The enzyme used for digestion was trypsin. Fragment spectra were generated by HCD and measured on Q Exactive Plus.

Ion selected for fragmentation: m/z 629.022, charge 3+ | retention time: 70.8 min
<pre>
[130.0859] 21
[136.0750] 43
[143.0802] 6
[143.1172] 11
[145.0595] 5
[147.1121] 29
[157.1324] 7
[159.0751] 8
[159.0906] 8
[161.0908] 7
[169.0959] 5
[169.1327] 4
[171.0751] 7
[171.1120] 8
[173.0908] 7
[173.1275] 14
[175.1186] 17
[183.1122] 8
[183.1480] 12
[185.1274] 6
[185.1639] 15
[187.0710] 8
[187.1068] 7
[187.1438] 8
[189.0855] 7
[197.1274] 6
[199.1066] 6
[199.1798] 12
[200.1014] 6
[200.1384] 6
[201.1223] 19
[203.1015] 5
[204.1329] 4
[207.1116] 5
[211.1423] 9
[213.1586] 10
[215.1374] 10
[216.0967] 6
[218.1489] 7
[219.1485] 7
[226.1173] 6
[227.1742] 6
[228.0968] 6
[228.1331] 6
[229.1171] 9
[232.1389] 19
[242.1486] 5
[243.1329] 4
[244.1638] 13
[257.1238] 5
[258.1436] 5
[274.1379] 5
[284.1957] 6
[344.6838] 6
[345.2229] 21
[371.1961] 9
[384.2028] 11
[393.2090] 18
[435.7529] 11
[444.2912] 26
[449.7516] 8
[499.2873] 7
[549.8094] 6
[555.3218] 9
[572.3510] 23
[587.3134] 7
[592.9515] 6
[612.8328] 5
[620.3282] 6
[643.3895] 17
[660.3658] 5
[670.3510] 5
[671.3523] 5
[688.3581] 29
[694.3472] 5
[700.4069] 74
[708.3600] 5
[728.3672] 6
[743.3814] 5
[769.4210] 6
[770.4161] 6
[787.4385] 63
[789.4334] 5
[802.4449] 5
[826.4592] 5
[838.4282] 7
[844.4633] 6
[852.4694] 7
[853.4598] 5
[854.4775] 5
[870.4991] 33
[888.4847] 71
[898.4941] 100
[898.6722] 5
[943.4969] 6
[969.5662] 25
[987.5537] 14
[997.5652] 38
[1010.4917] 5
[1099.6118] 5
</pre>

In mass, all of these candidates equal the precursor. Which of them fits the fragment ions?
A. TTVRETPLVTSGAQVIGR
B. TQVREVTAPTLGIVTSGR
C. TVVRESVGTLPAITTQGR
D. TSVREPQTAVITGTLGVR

Candidate A: TTVRETPLVTSGAQVIGR.

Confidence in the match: confident, 99%
Peak identities:
143.1172 → internal-IG-CO
145.0595 → internal-SG
161.0908 → internal-TS-CO
171.0751 → internal-TS-H2O
171.1120 → internal-IG
173.1275 → internal-TV-CO
175.1186 → y1
183.1122 → internal-TV-H2O
183.1480 → internal-PL-CO
185.1639 → internal-LV-CO
189.0855 → internal-TS
199.1066 → internal-TP
200.1014 → internal-AQ
200.1384 → internal-QV-CO
201.1223 → internal-TV
203.1015 → b2
211.1423 → internal-PL
213.1586 → internal-LV
216.0967 → internal-SGA
228.1331 → internal-QV
232.1389 → y2
257.1238 → internal-GAQ
344.6838 → b6^2
345.2229 → y3
384.2028 → b7-H2O^2
393.2090 → b7^2
444.2912 → y4
449.7516 → b8^2
499.2873 → b9^2
549.8094 → b10^2
555.3218 → y5-NH3
572.3510 → y5
587.3134 → b5
612.8328 → b12-H2O^2
643.3895 → y6
660.3658 → a6
670.3510 → b6-H2O
688.3581 → b6
700.4069 → y7
769.4210 → y8-H2O
770.4161 → y8-NH3
787.4385 → y8
870.4991 → a8
888.4847 → y9
898.4941 → b8
969.5662 → a9
987.5537 → y10
997.5652 → b9